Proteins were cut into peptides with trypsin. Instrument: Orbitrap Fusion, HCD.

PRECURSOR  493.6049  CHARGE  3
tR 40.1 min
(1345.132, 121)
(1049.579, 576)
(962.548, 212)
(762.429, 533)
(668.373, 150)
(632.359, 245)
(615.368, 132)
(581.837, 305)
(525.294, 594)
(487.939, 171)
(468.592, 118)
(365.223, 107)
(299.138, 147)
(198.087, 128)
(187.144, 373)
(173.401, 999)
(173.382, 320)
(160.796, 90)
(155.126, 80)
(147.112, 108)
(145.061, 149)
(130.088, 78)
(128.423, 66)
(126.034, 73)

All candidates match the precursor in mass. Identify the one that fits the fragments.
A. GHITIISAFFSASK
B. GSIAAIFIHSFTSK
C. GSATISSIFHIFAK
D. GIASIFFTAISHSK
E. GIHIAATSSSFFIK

C

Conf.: very high
Explained peaks: y1-NH3 (130.088), b2 (145.061), y1 (147.112), b3-H2O (198.087), b4-H2O (299.138), y3 (365.223), y9²⁺ (525.294), y10²⁺ (581.837), y5 (615.368), y11²⁺ (632.359), y6 (762.429), y8 (962.548), y9 (1049.579)